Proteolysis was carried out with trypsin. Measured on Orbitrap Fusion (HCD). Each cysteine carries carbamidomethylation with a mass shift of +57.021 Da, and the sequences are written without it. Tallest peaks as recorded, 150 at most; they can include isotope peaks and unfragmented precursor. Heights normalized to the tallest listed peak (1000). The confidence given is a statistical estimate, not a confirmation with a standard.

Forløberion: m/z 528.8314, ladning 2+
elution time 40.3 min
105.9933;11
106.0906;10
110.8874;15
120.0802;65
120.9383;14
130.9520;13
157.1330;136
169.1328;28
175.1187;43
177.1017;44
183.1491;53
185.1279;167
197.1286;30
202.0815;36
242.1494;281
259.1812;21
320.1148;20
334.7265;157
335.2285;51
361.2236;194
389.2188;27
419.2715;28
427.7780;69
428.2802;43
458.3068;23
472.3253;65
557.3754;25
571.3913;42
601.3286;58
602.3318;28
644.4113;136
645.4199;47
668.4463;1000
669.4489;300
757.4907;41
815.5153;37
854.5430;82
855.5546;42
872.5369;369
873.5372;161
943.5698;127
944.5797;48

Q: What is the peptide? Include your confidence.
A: LAGFPVVVVR, confident, 99%

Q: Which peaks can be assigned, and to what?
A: [(668.4463, "y6"), (872.5369, "y8"), (669.4489, "y6 isotope"), (242.1494, "b3"), (361.2236, "a4"), (185.1279, "b2"), (873.5372, "y8 isotope"), (334.7265, "y6^2+"), (157.1330, "a2"), (943.5698, "y9"), (120.0802, "imm. F"), (472.3253, "y4"), (335.2285, "y6^2+ isotope"), (944.5797, "y9 isotope"), (175.1187, "y1"), (571.3913, "y5"), (815.5153, "y7"), (197.1286, "PV internal"), (169.1328, "PV-28 internal"), (389.2188, "b4")]